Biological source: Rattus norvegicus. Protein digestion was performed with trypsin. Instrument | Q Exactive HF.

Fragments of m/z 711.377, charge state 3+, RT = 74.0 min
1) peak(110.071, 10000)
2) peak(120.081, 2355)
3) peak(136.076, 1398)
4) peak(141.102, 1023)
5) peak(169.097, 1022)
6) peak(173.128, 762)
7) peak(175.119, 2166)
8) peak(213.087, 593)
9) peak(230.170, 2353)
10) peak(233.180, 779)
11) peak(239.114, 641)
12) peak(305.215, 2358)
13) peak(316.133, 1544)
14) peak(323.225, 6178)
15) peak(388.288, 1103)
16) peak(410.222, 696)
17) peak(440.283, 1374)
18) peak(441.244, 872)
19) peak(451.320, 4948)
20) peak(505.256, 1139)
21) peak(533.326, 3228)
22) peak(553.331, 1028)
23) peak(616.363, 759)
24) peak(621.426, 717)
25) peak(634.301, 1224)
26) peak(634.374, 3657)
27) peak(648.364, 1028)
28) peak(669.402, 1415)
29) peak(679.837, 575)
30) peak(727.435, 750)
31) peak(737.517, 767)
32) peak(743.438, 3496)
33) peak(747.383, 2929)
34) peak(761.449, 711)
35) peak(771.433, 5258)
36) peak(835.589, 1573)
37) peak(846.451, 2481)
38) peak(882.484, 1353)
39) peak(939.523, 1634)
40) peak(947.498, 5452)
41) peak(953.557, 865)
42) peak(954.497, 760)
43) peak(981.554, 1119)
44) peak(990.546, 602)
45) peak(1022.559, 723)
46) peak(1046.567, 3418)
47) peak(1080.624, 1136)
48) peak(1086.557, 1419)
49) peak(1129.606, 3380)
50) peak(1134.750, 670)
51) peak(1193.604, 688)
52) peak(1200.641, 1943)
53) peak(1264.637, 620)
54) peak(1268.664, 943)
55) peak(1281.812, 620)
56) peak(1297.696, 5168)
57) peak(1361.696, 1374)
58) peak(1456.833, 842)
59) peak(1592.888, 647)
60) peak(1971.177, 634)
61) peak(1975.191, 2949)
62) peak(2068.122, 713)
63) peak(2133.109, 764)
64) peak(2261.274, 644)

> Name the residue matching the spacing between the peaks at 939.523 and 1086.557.
The gap comes to 147.034. The residue that fits is methionine (M) with oxidation, residue mass 147.035.

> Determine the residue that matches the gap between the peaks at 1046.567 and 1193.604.
The residue mass of methionine (M) with oxidation is 147.035, which matches the gap of 147.037.

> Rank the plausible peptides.
1. [+304.2071]-LDTHPAM[+15.9949]VTVLEMGAAR [firm]

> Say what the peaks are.
| m/z | ion |
|---|---|
| 110.071 | Imm-H |
| 141.102 | PA-CO internal |
| 169.097 | PA internal |
| 175.119 | y1 |
| 239.114 | TH internal |
| 305.215 | whole tag |
| 316.133 | PAM[+15.9949] internal |
| 505.256 | y5 |
| 533.326 | b2 |
| 616.363 | b3-H2O |
| 634.301 | y6 |
| 634.374 | b3 |
| 743.438 | a4 |
| 747.383 | y7 |
| 771.433 | b4 |
| 846.451 | y8 |
| 939.523 | b6 |
| 947.498 | y9 |
| 1022.559 | b7-CH4SO |
| 1046.567 | y10 |
| 1086.557 | b7 |
| 1129.606 | y11-CH4SO |
| 1193.604 | y11 |
| 1200.641 | y12-CH4SO |
| 1264.637 | y12 |
| 1268.664 | b9-H2O |
| 1297.696 | y13-CH4SO |
| 1361.696 | y13 |